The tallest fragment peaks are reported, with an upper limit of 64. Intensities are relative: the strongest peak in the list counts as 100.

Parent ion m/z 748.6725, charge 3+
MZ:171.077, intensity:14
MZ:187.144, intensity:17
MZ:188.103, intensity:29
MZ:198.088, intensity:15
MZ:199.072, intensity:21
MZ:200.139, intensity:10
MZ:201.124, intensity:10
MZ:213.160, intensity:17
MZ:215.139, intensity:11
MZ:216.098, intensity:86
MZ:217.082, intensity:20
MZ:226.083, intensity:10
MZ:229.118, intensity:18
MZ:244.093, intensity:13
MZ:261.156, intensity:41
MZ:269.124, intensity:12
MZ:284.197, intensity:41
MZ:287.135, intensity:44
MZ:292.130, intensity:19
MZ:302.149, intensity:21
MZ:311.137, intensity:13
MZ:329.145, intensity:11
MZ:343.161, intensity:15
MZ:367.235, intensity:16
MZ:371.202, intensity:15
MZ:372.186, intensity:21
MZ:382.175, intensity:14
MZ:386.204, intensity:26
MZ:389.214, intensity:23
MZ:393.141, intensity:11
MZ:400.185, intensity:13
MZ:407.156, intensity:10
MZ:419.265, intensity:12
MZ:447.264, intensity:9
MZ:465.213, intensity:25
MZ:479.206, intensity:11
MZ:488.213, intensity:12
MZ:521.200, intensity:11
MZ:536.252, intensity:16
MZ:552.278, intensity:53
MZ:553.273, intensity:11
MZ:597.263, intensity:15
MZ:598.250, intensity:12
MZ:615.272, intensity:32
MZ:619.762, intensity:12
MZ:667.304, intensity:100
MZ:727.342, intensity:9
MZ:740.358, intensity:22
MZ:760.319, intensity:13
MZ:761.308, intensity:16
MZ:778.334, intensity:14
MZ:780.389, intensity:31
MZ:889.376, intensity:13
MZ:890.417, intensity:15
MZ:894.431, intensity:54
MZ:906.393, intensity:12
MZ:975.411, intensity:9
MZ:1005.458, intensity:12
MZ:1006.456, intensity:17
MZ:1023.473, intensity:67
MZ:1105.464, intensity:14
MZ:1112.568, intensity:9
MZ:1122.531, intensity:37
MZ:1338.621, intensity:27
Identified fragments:
| m/z | ion |
|---|---|
| 261.16 | y2 |
| 389.21 | y3 |
| 552.28 | y4 |
| 667.30 | y5 |
| 780.39 | y6 |
| 894.43 | y7 |
| 1023.47 | y8 |
| 1338.62 | y11 |
| 216.10 | b2 |
| 287.14 | b3 |
| 386.20 | b4 |
| 615.27 | b6 |
| 778.33 | b7 |
| 906.39 | b8 |
| 371.20 | y3-H2O |
| 372.19 | y3-NH3 |
| 1005.46 | y8-H2O |
| 1006.46 | y8-NH3 |
| 198.09 | b2-H2O |
| 199.07 | b2-NH3 |
| 269.12 | b3-H2O |
| 597.26 | b6-H2O |
| 598.25 | b6-NH3 |
| 760.32 | b7-H2O |
| 761.31 | b7-NH3 |
| 889.38 | b8-NH3 |
| 975.41 | b9-H2O |
| 188.10 | a2 |
| 201.12 | internal EV-CO |
| 217.08 | internal SE |
| 226.08 | internal EN-H2O |
| 229.12 | internal EV |
| 244.09 | internal EN |
| 292.13 | internal YQ |
| 329.15 | internal VND |
| 343.16 | internal VEN |
| 393.14 | internal NDY |
| 400.19 | internal AVND |
| 407.16 | internal DYQ |
| 521.20 | internal NDYQ |
Call: NTAVNDYQSEVENLDYQNK (prob. 0.50); alternatively NTAVNDYQSEVENIDYQNK (prob. 0.50)
Measured neutral mass: 2242.996 Da

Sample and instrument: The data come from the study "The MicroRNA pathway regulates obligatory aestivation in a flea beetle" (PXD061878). Source species: Psylliodes chrysocephalus. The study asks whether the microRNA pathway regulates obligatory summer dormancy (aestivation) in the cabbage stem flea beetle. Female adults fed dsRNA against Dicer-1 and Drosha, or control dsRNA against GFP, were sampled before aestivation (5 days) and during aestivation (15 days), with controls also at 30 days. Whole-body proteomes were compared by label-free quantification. Recorded for this sample: material: whole body, adult females (pool of 4). Digestion of the proteins employed trypsin. Instrument used: Q Exactive. Fragmentation used: HCD.